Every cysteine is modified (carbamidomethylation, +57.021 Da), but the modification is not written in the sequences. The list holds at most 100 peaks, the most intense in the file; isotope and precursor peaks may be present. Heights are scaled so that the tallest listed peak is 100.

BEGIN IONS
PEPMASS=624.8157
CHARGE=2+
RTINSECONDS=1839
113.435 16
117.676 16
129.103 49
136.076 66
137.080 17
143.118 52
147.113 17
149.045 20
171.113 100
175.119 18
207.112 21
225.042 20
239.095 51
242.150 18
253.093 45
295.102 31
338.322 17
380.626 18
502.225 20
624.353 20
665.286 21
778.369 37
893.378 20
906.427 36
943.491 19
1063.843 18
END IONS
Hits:
1. VAATQLEM[Oxidation]QNK (99%)
Modifications: oxidation on M8
Elemental formula: C51H89N15O19S
Calculated mass: 1247.6180 Da
Mass error: -0.9 ppm
Cleavages seen: 6 of 10
Protein match: Kinesin-like protein KIF23 (Kif23, E9Q5G3)
Residues the ladder does not order: V1-A2, E7-N10
Interpreted peaks:
147.113: y1
665.286: y5
778.369: y6
906.427: y7
171.113: b2
242.150: b3
129.103: y1-H2O
143.118: a2

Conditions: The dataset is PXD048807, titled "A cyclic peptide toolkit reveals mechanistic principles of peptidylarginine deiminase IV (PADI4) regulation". The analysed material came from Mus musculus. Experimental condition: strain: E14 mouse embryonic stem cells; material: cell lysate; genotype: stable expression of human PADI4; extract: cyclic peptide pull-down. Enzyme: trypsin. The instrument in this experiment was Q Exactive; ions were fragmented by HCD.